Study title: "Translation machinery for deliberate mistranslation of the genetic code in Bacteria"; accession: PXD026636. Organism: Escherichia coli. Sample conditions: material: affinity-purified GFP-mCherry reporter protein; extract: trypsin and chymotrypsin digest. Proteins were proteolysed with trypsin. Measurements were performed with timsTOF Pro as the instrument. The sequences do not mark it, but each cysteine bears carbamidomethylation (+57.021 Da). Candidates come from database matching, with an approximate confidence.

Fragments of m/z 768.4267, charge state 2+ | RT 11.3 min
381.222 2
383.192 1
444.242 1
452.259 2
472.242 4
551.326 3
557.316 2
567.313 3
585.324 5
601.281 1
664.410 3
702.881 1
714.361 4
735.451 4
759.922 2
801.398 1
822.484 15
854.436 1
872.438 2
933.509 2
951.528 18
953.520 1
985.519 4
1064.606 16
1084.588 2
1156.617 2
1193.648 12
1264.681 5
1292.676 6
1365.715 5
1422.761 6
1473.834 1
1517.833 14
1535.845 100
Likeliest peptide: LGTAEIESALVAHPK, very high
Modified residues: none
Explained intensity: 91%
Bonds covered: 13 of 14
Organism: Escherichia coli
Precursor neutral mass: 1534.839 Da
Stretches of unproven order: P14-K15
Fragment assignments: 381.22: y3 +HPK, 452.26: y4 +A, 551.33: y5 +V, 664.41: y6 +L, 735.45: y7 +A, 822.48: y8 +S, 951.53: y9 +E, 1064.61: y10 +I, 1193.65: y11 +E, 1264.68: y12 +A, 1365.72: y13 +T, 1422.76: y14 +G, 472.24: b5, 585.32: b6 +I, 714.36: b7 +E, 801.40: b8 +S, 872.44: b9 +A, 985.52: b10 +L, 1084.59: b11 +V, 1292.68: b13 +AH, 933.51: y9-H2O, 702.88: y14-H2O(2+), 567.31: b6-H2O, 854.44: b9-H2O, 444.24: a5, 759.92: parent-NH3(2+), 1535.85: parent